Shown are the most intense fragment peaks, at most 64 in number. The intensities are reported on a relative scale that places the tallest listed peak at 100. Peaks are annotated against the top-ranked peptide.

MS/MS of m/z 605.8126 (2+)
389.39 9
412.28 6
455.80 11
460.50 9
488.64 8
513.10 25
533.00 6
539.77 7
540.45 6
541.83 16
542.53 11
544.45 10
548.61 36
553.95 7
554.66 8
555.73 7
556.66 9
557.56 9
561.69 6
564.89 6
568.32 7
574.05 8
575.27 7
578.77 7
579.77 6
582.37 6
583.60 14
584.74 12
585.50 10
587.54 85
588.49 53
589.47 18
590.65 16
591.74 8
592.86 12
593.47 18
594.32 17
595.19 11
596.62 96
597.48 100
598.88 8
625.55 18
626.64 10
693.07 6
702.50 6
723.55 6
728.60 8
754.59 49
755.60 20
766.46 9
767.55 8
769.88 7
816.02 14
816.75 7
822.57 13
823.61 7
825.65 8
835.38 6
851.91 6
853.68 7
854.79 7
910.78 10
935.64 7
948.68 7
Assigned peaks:
389.39	y(3) +LTR
488.64	y(4) +V
625.55	y(5) +H
754.59	y(6) +E
853.68	y(7) +V
910.78	y(8) +G
513.10	y(9)^2+ +N
548.61	y(10)^2+ +A
723.55	b(7)
822.57	b(8) +V
935.64	b(9) +L
568.32	b(6)-H2O
596.62	precursor-H2O^2+
755.60	y(6) iso1
823.61	b(8) iso1
Peptide call: DANGVEHVLTR
Confidence: very strong, 99%
Mods: none | Formula: C50H83N17O18 | Calculated mass: 1209.6102 Da | Precursor error: +0.4 ppm | Share of listed intensity explained: 32% | Bonds covered: 9 of 10 | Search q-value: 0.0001 | Neutral mass: 1209.611 Da | Order not shown by the fragments: T10-R11

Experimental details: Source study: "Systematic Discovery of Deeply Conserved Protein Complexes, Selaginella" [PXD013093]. The biological source of the sample is Selaginella moellendorffii. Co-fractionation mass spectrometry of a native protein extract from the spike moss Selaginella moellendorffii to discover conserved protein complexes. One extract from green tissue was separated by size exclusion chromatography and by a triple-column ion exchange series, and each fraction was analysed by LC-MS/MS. The sample: run type: fraction series; material: green tissue; extract: native protein extract, size exclusion chromatography; fraction: SEC fraction 26. The protease here was trypsin. Instrument for these spectra: Orbitrap Fusion Lumos. Fragment m/z values are accurate only to about 0.5.